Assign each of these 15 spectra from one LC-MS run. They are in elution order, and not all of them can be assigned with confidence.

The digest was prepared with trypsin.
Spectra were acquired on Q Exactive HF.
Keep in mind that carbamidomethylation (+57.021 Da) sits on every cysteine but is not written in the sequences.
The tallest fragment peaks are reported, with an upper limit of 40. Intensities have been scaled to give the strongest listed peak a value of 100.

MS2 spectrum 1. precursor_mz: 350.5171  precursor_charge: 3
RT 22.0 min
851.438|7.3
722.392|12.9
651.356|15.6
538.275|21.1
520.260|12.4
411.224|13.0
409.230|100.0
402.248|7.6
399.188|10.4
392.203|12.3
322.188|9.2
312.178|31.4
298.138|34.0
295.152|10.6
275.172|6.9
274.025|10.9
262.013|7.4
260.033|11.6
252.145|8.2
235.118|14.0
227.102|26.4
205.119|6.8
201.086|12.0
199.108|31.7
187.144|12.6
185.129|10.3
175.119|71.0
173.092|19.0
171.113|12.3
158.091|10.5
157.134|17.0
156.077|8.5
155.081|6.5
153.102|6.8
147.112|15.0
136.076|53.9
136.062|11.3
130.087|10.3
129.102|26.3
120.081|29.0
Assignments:
y1 +R	175.12
y2 +H	312.18
y3 +P	409.23
y3++	205.12
y4 +E	538.28
y5 +L	651.36
y6 +A	722.39
y7 +E	851.44
b2 +TP	199.11
b4 +EA	399.19
y1-NH3	158.09
y2-NH3	295.15
y3-NH3	392.20
y4-H2O	520.26
a2	171.11
int(AL-CO)	157.13
int(EA-CO)	173.09
int(AL)	185.13
int(EA)	201.09
int(PE)	227.10
int(PH)	235.12
int(PEA)	298.14
int(PEAL)	411.22
Ranking: {"TPEALEPHR": 0.99}
Precursor error: -0.7 ppm
Explained intensity: 68%
From protein: Ice nucleation protein (PROFUN_00189, A0A2P6P0Y4)
Neutral mass: 1048.529 Da

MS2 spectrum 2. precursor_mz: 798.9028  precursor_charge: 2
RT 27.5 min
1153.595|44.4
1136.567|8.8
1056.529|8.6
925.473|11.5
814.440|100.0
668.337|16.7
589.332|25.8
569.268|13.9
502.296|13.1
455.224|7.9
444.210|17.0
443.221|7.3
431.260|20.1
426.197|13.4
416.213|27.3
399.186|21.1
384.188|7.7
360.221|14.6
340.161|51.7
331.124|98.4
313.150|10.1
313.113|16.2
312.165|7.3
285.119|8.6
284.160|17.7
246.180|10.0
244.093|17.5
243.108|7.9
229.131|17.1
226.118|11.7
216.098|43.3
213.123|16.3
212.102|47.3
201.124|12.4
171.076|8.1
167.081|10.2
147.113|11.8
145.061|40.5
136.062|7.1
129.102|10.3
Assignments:
y1 +K	147.11
y2 +V	246.18
y3 +N	360.22
y4 +A	431.26
y5 +A	502.30
y6 +S	589.33
y8 +PQ	814.44
y11 +PNQ	1153.60
b2 +SG	145.06
b3 +A	216.10
b4 +D	331.12
b5 +L	444.21
y1-H2O	129.10
y9-NH3	925.47
y11-NH3	1136.57
b4-H2O	313.11
b5-H2O	426.20
a5	416.21
int(PN)	212.10
int(QP)	226.12
int(NQ)	243.11
int(GAD)	244.09
int(PQS)	313.15
int(PNQ)	340.16
int(PQSA)	384.19
int(PQSAA)	455.22
int(PQSAAN)	569.27
Ranking: {"SGADLPNQPQSAANVK": 0.75, "anything else": 0.25}
Neutral mass: 1595.791 Da

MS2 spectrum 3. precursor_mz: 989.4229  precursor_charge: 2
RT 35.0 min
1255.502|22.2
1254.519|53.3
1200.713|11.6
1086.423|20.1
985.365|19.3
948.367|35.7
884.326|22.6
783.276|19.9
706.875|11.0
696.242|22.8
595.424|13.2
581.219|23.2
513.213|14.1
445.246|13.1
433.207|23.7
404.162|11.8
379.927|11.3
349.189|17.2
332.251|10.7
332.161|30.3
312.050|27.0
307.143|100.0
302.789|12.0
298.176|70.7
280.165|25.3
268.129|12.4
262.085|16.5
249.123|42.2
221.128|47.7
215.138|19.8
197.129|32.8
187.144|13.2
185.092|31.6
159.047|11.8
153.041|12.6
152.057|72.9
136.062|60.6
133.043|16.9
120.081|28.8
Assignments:
y2 +CK	307.14
y4 +CN	581.22
y5 +N[Deamidated]	696.24
y6 +S	783.28
y7 +T	884.33
y8 +T	985.37
y9 +T	1086.42
y11 +PA	1254.52
b2 +IT	215.14
y3-NH3	404.16
b2-H2O	197.13
b3-H2O	298.18
b4-H2O	445.25
a2	187.14
int(TF-CO)	221.13
int(TF)	249.12
int(TC)	262.09
immonium F	120.08
immonium C(cam)	133.04
Ranking: {"ITTFTCPATTTSN[Deamidated]CNCK": 0.80, "ITTFTCPATTTSNCN[Deamidated]CK": 0.20}
From protein: VWFA domain-containing protein (PROFUN_06232, A0A2P6NE45)
Neutral mass: 1976.831 Da

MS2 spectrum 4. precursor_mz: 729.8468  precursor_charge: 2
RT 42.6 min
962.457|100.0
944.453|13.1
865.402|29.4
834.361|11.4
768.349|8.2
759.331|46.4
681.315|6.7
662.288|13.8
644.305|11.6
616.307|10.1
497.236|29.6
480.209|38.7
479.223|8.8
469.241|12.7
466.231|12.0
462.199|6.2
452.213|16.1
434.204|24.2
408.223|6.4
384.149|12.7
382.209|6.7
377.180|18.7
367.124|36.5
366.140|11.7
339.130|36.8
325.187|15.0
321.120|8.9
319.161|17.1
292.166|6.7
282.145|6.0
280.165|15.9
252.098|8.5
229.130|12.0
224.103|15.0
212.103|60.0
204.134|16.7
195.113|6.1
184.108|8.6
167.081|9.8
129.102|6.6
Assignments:
y2 +GK	204.13
y3 +N[Deamidated]	319.16
y4 +F	466.23
y6 +SQ	681.32
y7 +S	768.35
y9 +PP	962.46
b4	384.15
b5 +L	497.24
b9	865.40
y1-H2O	129.10
y9-H2O	944.45
b3-H2O	252.10
b4-H2O	366.14
b4-NH3	367.12
b5-H2O	479.22
b5-NH3	480.21
a5	469.24
int(PN-CO)	184.11
int(PP)	195.11
int(PN)	212.10
int(PPS)	282.15
int(PNL)	325.19
int(GPNL)	382.21
int(PPSSQF)	644.31
Ranking: {"N[Deamidated]GPNLPPSSQFN[Deamidated]GK": 0.85, "NGPN[Deamidated]LPPSSQFN[Deamidated]GK": 0.10}
Precursor error: +0.3 ppm
Explained intensity: 65%
From protein: Tripeptidyl peptidase I (PROFUN_10741, A0A2P6N7X9)
Neutral mass: 1457.679 Da

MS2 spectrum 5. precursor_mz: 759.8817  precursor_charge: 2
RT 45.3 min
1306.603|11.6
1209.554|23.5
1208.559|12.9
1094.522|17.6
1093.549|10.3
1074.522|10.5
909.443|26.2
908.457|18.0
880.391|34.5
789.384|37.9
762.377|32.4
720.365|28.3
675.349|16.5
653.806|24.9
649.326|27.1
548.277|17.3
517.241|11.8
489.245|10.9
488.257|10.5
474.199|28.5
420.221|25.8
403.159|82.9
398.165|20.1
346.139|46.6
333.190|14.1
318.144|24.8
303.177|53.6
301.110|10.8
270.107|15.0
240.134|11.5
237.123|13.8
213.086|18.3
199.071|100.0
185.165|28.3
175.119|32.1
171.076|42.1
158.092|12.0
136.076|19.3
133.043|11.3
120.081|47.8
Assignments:
y1 +R	175.12
y3 +AG	303.18
y5 +AN[Deamidated]	489.25
y7 +SV	675.35
y8 +S	762.38
y9 +F	909.44
y11 +GQ	1094.52
y12 +N[Deamidated]	1209.55
y13 +P	1306.60
y13++	653.81
y1-NH3	158.09
a2	185.17
int(PN[Deamidated]G)	270.11
int(PN[Deamidated]GQ)	398.17
immonium F	120.08
Ranking: {"VIPN[Deamidated]GQFSSVAN[Deamidated]AGR": 0.98}
Precursor error: +0.9 ppm
Explained intensity: 36%
From protein: Calponin-homology (CH) domain-containing protein (PROFUN_01425, A0A2P6NT70)
Neutral mass: 1517.749 Da

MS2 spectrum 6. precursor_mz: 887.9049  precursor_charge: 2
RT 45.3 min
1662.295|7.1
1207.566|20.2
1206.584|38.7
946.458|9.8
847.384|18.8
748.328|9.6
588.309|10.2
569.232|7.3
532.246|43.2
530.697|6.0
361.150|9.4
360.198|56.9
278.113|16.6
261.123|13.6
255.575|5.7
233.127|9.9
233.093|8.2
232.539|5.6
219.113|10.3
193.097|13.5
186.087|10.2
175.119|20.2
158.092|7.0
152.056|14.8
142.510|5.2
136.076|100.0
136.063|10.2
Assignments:
y1 +R	175.12
y3 +GQ	360.20
y5 +GN[Deamidated]	532.25
y7 +TD	748.33
y8 +V	847.38
y9 +V	946.46
y11 +PY	1206.58
b5	569.23
y1-NH3	158.09
a2	193.10
int(NA)	186.09
int(PY-CO)	233.13
int(PY)	261.12
int(YN)	278.11
immonium Y	136.08
Ranking: {"GYYNAPYVVTDGN[Deamidated]GQR": 0.90}
Precursor error: -0.3 ppm
Explained intensity: 77%
From protein: Prohibitin domain-containing protein (PROFUN_01106, A0A2P6NCC2)
Neutral mass: 1773.795 Da

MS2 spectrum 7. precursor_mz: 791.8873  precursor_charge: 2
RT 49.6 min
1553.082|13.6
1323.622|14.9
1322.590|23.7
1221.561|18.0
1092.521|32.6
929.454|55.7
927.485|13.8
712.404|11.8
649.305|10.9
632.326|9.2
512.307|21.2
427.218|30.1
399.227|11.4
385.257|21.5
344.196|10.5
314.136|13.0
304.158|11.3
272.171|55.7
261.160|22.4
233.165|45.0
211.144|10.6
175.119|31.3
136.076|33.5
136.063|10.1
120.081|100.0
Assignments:
y1 +R	175.12
y2 +P	272.17
y3 +L	385.26
y6 +NNV	712.40
y8 +GC	929.45
y9 +Y	1092.52
y10 +E	1221.56
y11 +T	1322.59
b2 +IF	261.16
b3-H2O	344.20
a2	233.17
int(LP)	211.14
immonium F	120.08
immonium Y	136.08
Ranking: {"IFTEYGCNNVLPR": 0.99}
Precursor error: -0.6 ppm
Explained intensity: 75%
From protein: Putative 1,3-beta-glucanosyltransferase (PROFUN_05669, A0A2P6MUG5)
Neutral mass: 1581.760 Da

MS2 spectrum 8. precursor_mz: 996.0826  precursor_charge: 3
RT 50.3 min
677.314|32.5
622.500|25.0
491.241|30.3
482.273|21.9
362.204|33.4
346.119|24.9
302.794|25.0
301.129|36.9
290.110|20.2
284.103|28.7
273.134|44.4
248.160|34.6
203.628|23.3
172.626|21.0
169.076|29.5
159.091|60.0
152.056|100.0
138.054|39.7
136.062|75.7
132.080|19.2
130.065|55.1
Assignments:
y2 +TK	248.16
y3 +N	362.20
y4 +E	491.24
y5 +W	677.31
b2 +NW	301.13
b2-NH3	284.10
a2	273.13
int(NCA)	346.12
immonium W	159.09
Ranking: {"NWNCASNSCN[Deamidated]GVCGHYTQVVWENTK": 0.40, "NWN[Deamidated]CASNSCNGVCGHYTQVVWENTK": 0.10, "NWNCASN[Deamidated]SCNGVCGHYTQVVWENTK": 0.05, "anything else": 0.45}
Neutral mass: 2985.226 Da

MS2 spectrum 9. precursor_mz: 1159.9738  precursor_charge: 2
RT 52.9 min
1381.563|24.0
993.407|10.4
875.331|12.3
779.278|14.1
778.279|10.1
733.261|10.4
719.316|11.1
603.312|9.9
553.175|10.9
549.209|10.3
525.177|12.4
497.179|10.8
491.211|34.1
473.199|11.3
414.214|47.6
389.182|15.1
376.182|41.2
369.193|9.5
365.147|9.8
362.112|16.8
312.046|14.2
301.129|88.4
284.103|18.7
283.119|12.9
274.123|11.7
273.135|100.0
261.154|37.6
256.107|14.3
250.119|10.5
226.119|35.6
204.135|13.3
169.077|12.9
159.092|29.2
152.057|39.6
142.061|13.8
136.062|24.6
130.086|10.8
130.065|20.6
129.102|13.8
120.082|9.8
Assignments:
y2 +GK	204.14
y3 +G	261.15
y4 +N[Deamidated]	376.18
y5 +N[Deamidated]	491.21
y7 +DI	719.32
y9 +CN	993.41
y12 +PQY	1381.56
b2 +NW	301.13
b3 +I	414.21
y1-H2O	129.10
y1-NH3	130.09
b2-H2O	283.12
b2-NH3	284.10
a2	273.14
int(PQ)	226.12
int(IC)	274.12
int(CSN)	362.11
int(SNY)	365.15
int(YPQ)	389.18
int(CSNY)	525.18
int(PQYC)	549.21
int(PQYCND)	778.28
immonium W	159.09
Ranking: {"NWICSNYPQYCNDIN[Deamidated]N[Deamidated]GGK": 0.95}
Precursor error: -1.6 ppm
Explained intensity: 71%
Neutral mass: 2317.933 Da

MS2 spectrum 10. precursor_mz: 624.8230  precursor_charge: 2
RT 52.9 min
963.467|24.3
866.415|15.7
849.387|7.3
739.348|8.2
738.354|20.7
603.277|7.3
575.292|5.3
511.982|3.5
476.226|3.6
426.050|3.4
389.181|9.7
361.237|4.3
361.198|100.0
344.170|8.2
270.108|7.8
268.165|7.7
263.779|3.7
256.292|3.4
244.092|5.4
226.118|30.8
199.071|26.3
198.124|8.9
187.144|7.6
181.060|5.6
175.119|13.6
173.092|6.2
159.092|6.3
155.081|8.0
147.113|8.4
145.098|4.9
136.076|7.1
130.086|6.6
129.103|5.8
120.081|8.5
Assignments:
y1 +R	175.12
y2 +W	361.20
y3 +D	476.23
y4 +V	575.29
y5 +Y	738.35
y6 +Q	866.42
y7 +P	963.47
b2 +AT	173.09
y2-NH3	344.17
y6-NH3	849.39
b2-H2O	155.08
b3-H2O	268.17
a2	145.10
int(PQ-CO)	198.12
int(PQ)	226.12
int(PQY)	389.18
int(PQYVD)	603.28
immonium Y	136.08
immonium W	159.09
Ranking: {"ATLPQYVDWR": 0.99}
Precursor error: +1.3 ppm
Explained intensity: 73%
From protein: Uncharacterized protein (PROFUN_10420, A0A2P6NE53)
Neutral mass: 1247.631 Da

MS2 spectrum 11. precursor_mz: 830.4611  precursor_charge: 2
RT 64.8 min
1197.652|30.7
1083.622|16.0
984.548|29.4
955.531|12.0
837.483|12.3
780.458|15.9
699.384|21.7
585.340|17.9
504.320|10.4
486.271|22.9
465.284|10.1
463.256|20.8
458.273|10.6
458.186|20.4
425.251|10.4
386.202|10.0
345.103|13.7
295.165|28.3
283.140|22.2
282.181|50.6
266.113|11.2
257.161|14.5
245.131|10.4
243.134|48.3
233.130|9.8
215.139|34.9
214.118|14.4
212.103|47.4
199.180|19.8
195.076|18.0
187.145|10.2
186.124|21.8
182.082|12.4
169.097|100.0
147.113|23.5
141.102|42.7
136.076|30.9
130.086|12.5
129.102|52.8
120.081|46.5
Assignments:
y1 +Y	182.08
y2 +L	295.17
y4 +PA	463.26
b2 +LE	243.13
b8	780.46
b9 +G	837.48
b10 +F	984.55
b11 +V	1083.62
b12 +N	1197.65
a2	215.14
int(AGK)	257.16
int(PAL)	282.18
int(NPA)	283.14
int(EAGK)	386.20
int(PALGF)	486.27
int(PALGFV)	585.34
immonium F	120.08
immonium Y	136.08
Ranking: {"LEAGKPALGFVNPALY": 0.99}
Precursor error: +2.7 ppm
Explained intensity: 48%
From protein: Tripeptidyl peptidase I (PROFUN_10741, A0A2P6N7X9)
Neutral mass: 1658.908 Da

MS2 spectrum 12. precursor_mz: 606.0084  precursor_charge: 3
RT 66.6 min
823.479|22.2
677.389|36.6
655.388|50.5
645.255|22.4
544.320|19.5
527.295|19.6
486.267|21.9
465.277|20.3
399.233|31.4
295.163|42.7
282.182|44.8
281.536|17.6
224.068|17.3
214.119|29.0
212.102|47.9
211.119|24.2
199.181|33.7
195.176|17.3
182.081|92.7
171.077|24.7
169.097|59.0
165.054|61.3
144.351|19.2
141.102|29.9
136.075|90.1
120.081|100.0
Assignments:
y1 +Y	182.08
y2 +L	295.16
b3 +RLE	399.23
b5 +AG	527.30
b6 +K	655.39
b8 +PA	823.48
b13++	677.39
int(PA-CO)	141.10
int(PA)	169.10
int(NP)	212.10
int(VN)	214.12
int(PAL)	282.18
immonium F	120.08
immonium Y	136.08
Ranking: {"RLEAGKPALGFVNPALY": 0.90}
Precursor error: -0.5 ppm
Explained intensity: 70%
From protein: Tripeptidyl peptidase I (PROFUN_10741, A0A2P6N7X9)
Neutral mass: 1815.003 Da

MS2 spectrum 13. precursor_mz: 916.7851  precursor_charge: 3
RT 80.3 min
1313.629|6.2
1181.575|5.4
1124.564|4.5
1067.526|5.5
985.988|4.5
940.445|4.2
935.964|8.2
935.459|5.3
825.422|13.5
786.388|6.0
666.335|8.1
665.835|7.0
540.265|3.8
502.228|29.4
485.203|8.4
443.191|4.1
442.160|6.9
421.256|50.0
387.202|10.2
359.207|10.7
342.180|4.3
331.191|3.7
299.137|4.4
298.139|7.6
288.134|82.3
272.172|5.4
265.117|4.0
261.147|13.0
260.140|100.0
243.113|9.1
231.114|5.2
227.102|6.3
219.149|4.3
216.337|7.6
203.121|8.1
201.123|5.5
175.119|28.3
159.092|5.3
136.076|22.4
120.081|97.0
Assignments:
y1 +R	175.12
y3 +FV	421.26
y7	825.42
y8 +D	940.45
y11++ +PHR	665.84
y16++	935.46
y17++ +T	985.99
y18++ +Y	1067.53
y20++ +DL	1181.58
b2 +[Delta:H(2)C(2)]-NF	288.13
b3 +V	387.20
b4 +D	502.23
y9-NH3++	540.27
y11-NH3	1313.63
b4-NH3	485.20
a2	260.14
a3	359.21
int(PE)	227.10
int(YT)	265.12
int(PEA)	298.14
immonium F	120.08
immonium Y	136.08
y11++ M+1	666.34
y16++ M+1	935.96
Ranking: {"[Delta:H(2)C(2)]-NFVDLYTPEALEPHRDFAADFVR": 0.80, "anything else": 0.20}
Neutral mass: 2747.333 Da

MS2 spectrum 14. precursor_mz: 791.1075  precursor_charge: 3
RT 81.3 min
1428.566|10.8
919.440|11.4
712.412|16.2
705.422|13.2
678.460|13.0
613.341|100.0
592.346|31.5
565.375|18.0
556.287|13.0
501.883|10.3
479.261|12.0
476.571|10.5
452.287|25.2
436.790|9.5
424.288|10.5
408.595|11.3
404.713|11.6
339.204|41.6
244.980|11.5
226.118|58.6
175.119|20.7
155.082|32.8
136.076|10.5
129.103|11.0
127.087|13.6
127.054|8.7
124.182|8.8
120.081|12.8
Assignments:
y1 +R	175.12
y5	613.34
y6 +V	712.41
b2 +[Delta:H(2)C(2)]-AG	155.08
b5 +VPQ	479.26
b6 +I	592.35
a2	127.09
int(PQ)	226.12
int(PQI)	339.20
int(PQIL)	452.29
int(PQILL)	565.38
int(PQILLI)	678.46
Ranking: {"[Delta:H(2)C(2)]-AGVPQILLILSDGQNNVPNVQR": 0.35, "anything else": 0.65}
Neutral mass: 2370.301 Da

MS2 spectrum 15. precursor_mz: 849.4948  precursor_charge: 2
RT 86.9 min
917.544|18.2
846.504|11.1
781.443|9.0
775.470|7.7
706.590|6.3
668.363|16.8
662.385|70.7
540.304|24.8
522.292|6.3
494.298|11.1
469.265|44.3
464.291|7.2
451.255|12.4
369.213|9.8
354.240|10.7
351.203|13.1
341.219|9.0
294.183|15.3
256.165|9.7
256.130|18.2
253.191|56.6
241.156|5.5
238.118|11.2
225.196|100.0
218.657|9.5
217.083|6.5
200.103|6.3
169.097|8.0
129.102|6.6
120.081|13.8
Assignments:
y2 +FK	294.18
y4 +SL	494.30
y6 +PA	662.39
y7 +L	775.47
y8 +A	846.50
y9 +A	917.54
b2 +[Delta:H(2)C(2)]-LL	253.19
b3 +T	354.24
b4 +D	469.27
b5 +A	540.30
b6 +Q	668.36
b7 +L	781.44
y1-H2O	129.10
b4-H2O	451.26
b5-H2O	522.29
a2	225.20
int(PA)	169.10
int(AQ)	200.10
int(TD)	217.08
int(PAS-H2O)	238.12
int(PAS)	256.13
int(LAA)	256.17
int(LPAS)	369.21
immonium F	120.08
Ranking: {"[Delta:H(2)C(2)]-LLTDAQLAALPASLFK": 0.90}
Precursor error: -0.8 ppm
Explained intensity: 91%
From protein: Ice nucleation protein (PROFUN_00189, A0A2P6P0Y4)
Neutral mass: 1696.975 Da